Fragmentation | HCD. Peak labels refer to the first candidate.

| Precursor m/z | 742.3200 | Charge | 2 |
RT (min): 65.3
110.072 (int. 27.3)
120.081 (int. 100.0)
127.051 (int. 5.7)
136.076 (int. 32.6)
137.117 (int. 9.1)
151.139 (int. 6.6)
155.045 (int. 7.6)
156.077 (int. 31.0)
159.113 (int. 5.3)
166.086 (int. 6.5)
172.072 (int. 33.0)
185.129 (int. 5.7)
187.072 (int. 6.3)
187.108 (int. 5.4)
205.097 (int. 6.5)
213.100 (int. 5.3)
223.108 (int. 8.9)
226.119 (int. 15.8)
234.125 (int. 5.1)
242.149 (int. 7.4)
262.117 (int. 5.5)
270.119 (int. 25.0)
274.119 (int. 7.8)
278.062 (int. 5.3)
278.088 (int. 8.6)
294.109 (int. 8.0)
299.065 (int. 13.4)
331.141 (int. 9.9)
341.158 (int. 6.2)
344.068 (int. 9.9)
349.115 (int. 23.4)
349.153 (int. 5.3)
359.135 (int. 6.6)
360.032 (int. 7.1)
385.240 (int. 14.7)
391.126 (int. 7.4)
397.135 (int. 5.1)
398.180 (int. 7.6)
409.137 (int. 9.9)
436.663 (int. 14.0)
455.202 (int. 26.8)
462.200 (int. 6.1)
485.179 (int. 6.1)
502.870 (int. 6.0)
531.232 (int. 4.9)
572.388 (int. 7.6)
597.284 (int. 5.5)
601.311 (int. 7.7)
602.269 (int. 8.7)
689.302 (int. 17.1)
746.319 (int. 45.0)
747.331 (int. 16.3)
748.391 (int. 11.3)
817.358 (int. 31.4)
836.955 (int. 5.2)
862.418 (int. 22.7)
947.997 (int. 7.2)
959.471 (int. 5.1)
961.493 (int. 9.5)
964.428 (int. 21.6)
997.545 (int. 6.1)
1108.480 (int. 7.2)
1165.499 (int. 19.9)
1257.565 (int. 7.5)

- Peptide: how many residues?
  17 residues.

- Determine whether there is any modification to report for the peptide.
  Nope.

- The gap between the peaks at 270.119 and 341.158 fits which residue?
  The gap is 71.039, which matches alanine (A), residue mass 71.037.

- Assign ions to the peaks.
  110.072	imm(H)
120.081	imm(F)
155.045	b2-17
156.077	y1
172.072	b2
205.097	internal FG
213.100	y2
234.125	internal NF-28
262.117	internal NF
270.119	y3
341.158	y4
349.153	internal FGGS
359.135	b4-17
398.180	y5
455.202	y6
602.269	y7
689.302	y8
746.319	y9
817.358	y10
964.428	y11
1108.480	y13
1165.499	y14

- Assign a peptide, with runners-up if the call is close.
  GNFGGSFAGSFGGAGGH (0.99)